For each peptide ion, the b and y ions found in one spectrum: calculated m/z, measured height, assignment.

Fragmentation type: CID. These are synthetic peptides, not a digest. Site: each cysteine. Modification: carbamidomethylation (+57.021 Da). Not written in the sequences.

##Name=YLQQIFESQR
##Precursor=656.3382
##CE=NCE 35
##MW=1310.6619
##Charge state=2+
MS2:
277.155(9) "b2"
303.178(4) "y2"
390.210(33) "y3"
405.213(13) "b3"
518.265(32) "y8++"
519.252(36) "y4"
533.272(15) "b4"
574.807(5) "y9++"
646.356(47) "b5"
666.321(100) "y5"
779.405(30) "y6"
793.424(16) "b6"
907.463(38) "y7"
922.467(18) "b7"
1009.499(4) "b8"
1035.522(19) "y8"
1137.557(5) "b9"

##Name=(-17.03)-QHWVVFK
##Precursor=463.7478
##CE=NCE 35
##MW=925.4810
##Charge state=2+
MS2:
147.113(13) "y1"
249.098(73) "b2"
294.181(38) "y2"
393.250(60) "y3"
408.232(2) "y6++"
435.178(60) "b3"
492.318(53) "y4"
534.246(51) "b4"
633.314(39) "b5"
678.397(100) "y5"
780.383(11) "b6"

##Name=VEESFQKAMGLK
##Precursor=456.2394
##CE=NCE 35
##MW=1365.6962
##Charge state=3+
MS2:
229.118(13) "b2"
358.161(1) "b3"
445.193(2) "b4"
448.259(4) "y4"
505.279(9) "y9++"
519.296(1) "y5"
569.800(100) "y10++"
634.321(52) "y11++"

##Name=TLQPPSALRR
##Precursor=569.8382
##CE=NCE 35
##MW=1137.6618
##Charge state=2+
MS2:
175.119(5) "y1"
215.139(5) "b2"
301.690(2) "y5++"
343.198(3) "b3"
350.217(9) "y6++"
398.743(100) "y7++"
440.250(2) "b4"
444.304(2) "y3"
462.772(18) "y8++"
515.341(2) "y4"
519.314(6) "y9++"
537.303(2) "b5"
602.373(1) "y5"
699.426(10) "y6"
796.479(39) "y7"
924.537(2) "y8"
964.557(15) "b9"

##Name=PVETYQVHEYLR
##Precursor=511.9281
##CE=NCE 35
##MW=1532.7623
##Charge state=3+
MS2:
175.119(3) "y1"
197.128(9) "b2"
226.137(2) "y3++"
288.203(2) "y2"
326.171(4) "b3"
359.188(8) "y5++"
408.722(3) "y6++"
427.219(5) "b4"
451.266(7) "y3"
472.751(4) "y7++"
477.738(7) "b8++"
542.259(3) "b9++"
554.283(8) "y8++"
580.309(11) "y4"
590.282(4) "b5"
604.807(19) "y9++"
623.791(4) "b10++"
669.328(100) "y10++"
680.333(3) "b11++"
717.368(17) "y5"
718.341(34) "b6"
816.436(3) "y6"
817.409(4) "b7"
944.495(2) "y7"

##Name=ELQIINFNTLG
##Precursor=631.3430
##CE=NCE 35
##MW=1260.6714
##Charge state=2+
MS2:
189.123(2) "y2"
243.134(6) "b2"
290.171(2) "y3"
371.193(5) "b3"
404.214(6) "y4"
484.277(18) "b4"
551.282(25) "y5"
597.361(100) "b5"
665.325(89) "y6"
711.404(21) "b6"
778.409(12) "y7"
858.472(12) "b7"
891.493(5) "y8"
972.515(5) "b8"
1073.563(21) "b9"

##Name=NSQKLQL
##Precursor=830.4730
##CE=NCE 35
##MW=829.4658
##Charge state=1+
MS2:
330.141(12) "b3"
458.236(25) "b4"
501.340(17) "y4"
571.320(75) "b5"
629.398(5) "y5"
699.378(100) "b6"
716.430(20) "y6"

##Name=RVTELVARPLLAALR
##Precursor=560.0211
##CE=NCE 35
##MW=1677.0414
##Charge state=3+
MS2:
175.119(11) "y1"
243.637(2) "b4++"
256.177(1) "b2"
272.184(2) "y5++"
288.203(2) "y2"
300.179(1) "b5++"
357.224(3) "b3"
359.240(3) "y3"
377.253(6) "y7++"
385.232(3) "b7++"
430.277(11) "y4"
455.303(7) "y8++"
463.283(39) "b8++"
486.267(24) "b4"
490.822(4) "y9++"
511.809(6) "b9++"
540.356(16) "y10++"
543.361(18) "y5"
568.351(4) "b10++"
596.898(39) "y11++"
599.351(18) "b5"
624.893(12) "b11++"
656.445(7) "y6"
660.411(30) "b12++"
661.419(10) "y12++"
695.930(43) "b13++"
698.420(20) "b6"
711.943(36) "y13++"
752.472(72) "b14++"
753.498(100) "y7"
761.477(58) "y14++"
769.457(14) "b7"
909.599(4) "y8"

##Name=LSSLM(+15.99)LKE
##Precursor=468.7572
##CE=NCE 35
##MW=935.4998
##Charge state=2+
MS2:
148.060(19) "y1"
201.123(33) "b2"
276.155(13) "y2"
288.155(2) "b3"
368.699(11) "y6++"
389.239(15) "y3"
395.231(29) "b7++"
401.239(3) "b4"
412.215(7) "y7++"
536.275(16) "y4"
548.275(9) "b5"
649.359(13) "y5"
661.359(20) "b6"
736.391(100) "y6"
789.454(50) "b7"
823.423(30) "y7"

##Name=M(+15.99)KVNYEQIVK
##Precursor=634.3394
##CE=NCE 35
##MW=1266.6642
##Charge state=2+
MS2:
246.181(12) "y2"
276.138(28) "b2"
326.660(4) "b5++"
359.265(10) "y3"
375.206(42) "b3"
390.219(2) "y6++"
391.181(1) "b6++"
447.240(2) "y7++"
455.210(10) "b7++"
487.324(19) "y4"
489.249(12) "b4"
511.752(10) "b8++"
560.822(15) "y9++"
616.366(36) "y5"
652.312(7) "b5"
779.430(27) "y6"
781.355(9) "b6"
893.473(100) "y7"
909.413(14) "b7"
992.541(94) "y8"
1022.498(25) "b8"
1120.636(4) "y9"
1121.566(25) "b9"

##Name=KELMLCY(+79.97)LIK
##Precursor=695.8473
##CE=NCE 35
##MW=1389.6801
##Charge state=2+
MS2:
258.145(12) "b2"
260.197(10) "y2"
371.229(12) "b3"
373.281(5) "y3"
445.216(4) "y6++"
502.269(20) "b4"
509.711(12) "b7++"
510.737(3) "y7++"
566.253(7) "b8++"
567.279(10) "y8++"
615.353(33) "b5"
616.311(25) "y4"
622.795(10) "b9++"
631.800(33) "y9++"
775.384(10) "b6"
776.341(35) "y5"
889.425(76) "y6"
1018.414(21) "b7"
1020.466(56) "y7"
1131.498(41) "b8"
1133.550(82) "y8"
1244.582(100) "b9"
1262.592(34) "y9"